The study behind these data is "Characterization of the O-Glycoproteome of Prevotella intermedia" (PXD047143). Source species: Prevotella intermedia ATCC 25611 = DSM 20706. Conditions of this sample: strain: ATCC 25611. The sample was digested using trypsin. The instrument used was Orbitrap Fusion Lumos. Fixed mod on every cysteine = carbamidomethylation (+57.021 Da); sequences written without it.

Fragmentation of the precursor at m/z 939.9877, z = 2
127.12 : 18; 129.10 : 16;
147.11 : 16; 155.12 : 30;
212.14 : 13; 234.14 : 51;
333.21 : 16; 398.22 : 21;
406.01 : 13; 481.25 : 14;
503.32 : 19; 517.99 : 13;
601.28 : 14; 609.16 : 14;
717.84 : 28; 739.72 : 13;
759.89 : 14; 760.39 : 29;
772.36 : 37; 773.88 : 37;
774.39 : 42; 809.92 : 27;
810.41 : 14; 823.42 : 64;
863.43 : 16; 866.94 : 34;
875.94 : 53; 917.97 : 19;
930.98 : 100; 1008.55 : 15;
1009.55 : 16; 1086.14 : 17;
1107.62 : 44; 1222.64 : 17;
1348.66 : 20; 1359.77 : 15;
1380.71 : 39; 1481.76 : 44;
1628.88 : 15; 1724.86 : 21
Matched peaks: prec-H2O(2+) 930.98; b(15)(2+) 823.42; y(2) 234.14; y(14) 1481.76; y(10) 1107.62; b(14)(2+) 13C 774.39; y(13) 1380.71; b(7) 772.36; b(14)(2+) 773.88; b(16)(2+) 866.94; b(1) 155.12; y(16) 1724.86; b(3) 398.22; y(5) 503.32; a(1) 127.12; y(11) 1222.64; y(9) 13C 1009.55; y(1)-H2O 129.10; y(3) 333.21; y(1) 147.11; y(9) 1008.55; b(4)-H2O 481.25; b(2) 212.14
Potential peptides:
1) [Delta:H(2)C(2)]-KGWTGTDVGRYEGLVSK, probability 85%
Mods: an acetaldehyde adduct on the N-terminus
Calculated mass: 1877.9636 Da
Precursor mass error: -1.4 ppm
Backbone bonds with an ion: 11 of 16
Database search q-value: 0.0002
Precursor neutral mass: 1877.961 Da
Residues the ladder does not order: G5-T6, G9-E12, G13-L14